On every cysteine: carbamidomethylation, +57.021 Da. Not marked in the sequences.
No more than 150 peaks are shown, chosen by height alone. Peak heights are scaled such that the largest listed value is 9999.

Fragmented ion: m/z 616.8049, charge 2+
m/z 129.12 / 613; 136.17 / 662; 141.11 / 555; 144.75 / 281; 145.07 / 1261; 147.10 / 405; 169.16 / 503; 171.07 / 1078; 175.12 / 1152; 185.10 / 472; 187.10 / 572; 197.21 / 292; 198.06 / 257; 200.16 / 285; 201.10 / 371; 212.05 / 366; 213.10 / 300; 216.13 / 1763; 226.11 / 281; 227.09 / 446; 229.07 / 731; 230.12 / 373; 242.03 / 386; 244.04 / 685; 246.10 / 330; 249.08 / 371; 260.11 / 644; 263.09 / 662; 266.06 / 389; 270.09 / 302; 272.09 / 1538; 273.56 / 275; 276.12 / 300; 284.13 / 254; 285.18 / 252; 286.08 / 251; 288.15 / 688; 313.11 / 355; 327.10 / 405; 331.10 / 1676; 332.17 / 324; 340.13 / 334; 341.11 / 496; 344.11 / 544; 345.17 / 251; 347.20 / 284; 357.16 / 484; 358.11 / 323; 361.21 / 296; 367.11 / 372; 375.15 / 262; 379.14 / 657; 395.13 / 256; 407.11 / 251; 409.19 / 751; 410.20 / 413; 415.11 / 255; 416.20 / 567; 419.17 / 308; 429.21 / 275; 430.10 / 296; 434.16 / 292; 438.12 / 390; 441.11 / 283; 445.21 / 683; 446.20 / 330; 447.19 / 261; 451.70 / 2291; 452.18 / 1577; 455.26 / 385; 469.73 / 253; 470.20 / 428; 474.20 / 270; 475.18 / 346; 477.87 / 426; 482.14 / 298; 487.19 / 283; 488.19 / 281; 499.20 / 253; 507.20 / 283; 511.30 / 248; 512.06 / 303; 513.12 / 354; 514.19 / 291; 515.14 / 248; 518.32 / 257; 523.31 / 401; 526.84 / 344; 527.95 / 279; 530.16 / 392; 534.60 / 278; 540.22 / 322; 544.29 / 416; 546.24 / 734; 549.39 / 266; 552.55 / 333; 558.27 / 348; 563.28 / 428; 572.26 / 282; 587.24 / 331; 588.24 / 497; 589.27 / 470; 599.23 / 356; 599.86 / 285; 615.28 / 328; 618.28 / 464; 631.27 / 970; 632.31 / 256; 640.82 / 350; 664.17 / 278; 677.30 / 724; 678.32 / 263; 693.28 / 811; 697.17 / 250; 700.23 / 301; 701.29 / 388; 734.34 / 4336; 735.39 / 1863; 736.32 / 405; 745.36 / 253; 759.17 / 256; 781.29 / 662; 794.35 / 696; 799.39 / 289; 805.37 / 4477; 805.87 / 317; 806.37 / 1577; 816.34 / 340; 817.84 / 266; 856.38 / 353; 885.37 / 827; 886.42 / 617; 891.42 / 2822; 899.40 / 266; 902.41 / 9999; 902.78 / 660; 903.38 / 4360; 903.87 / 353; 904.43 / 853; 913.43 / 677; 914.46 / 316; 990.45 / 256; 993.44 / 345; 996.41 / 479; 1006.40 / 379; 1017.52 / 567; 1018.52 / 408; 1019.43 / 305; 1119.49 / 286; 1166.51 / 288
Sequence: SGADPAGNFQLR - very strong
Chemical formula: C52H81N17O18
Monoisotopic mass: 1231.5945 Da
Error: +0.6 ppm
Matched intensity: 36%
Backbone bonds with an ion: 10 of 11
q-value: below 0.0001
Source protein: Probable transcriptional regulatory protein Tery_2125 (Tery_2125, Q113G4)
Species: Trichodesmium erythraeum
Neutral mass: 1231.595 Da
Peak annotations:
175.12 → y1
288.15 → y2
416.20 → y3
563.28 → y4
677.30 → y5
734.34 → y6
805.37 → y7
902.41 → y8
451.70 → y8 2+
1017.52 → y9
145.07 → b2
216.13 → b3
331.10 → b4
499.20 → b6
546.24 → y4-NH3
885.37 → y8-NH3
313.11 → b4-H2O
678.32 → y5 13C
735.39 → y6 13C
1018.52 → y9 13C

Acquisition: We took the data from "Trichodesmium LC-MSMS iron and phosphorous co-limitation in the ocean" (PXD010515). The sample was obtained from Trichodesmium erythraeum IMS101. Experimental condition: strain: IMS101. The peptides come from proteins digested with trypsin. The mass spectrometer was Orbitrap Fusion. Fragment masses are of low resolution, good to about 0.5 m/z.